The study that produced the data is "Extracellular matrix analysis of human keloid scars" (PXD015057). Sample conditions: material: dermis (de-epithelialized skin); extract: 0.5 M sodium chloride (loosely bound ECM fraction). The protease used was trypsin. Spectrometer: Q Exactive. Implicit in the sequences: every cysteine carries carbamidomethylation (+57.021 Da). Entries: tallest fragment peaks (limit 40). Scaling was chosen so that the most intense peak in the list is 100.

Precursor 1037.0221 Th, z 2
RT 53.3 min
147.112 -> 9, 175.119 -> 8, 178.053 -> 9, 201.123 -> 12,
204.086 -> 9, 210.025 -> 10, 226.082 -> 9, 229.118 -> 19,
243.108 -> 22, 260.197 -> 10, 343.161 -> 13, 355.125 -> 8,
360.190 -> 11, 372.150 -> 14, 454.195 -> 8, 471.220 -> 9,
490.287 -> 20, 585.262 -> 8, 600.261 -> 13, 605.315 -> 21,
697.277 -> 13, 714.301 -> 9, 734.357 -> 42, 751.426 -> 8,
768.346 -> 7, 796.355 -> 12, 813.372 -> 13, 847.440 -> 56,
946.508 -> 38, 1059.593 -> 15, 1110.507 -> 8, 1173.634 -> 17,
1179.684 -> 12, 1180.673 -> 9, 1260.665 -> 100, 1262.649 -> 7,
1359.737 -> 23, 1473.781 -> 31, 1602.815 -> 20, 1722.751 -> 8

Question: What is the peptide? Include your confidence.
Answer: VENQENVSNLVIEDTELK
Reliability: confident, 99%

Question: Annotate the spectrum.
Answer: 1260.665 y11 | 847.440 y7 | 734.357 y6 | 946.508 y8 | 1473.781 y13 | 1359.737 y12 | 243.108 NQ internal | 605.315 y5 | 490.287 y4 | 1602.815 y14 | 229.118 b2 | 1173.634 y10 | 1059.593 y9 | 372.150 ENQ internal | 343.161 b3 | 813.372 b7 | 600.261 b5 | 697.277 b6-NH3 | 201.123 a2 | 796.355 b7-NH3 | 260.197 y2 | 471.220 b4 | 714.301 b6 | 147.112 y1 | 1110.507 b10-NH3 | 454.195 b4-NH3

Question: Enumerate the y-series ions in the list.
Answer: y1, y2, y4, y5, y6, y7, y8, y9, y10, y11, y12, y13 and y14.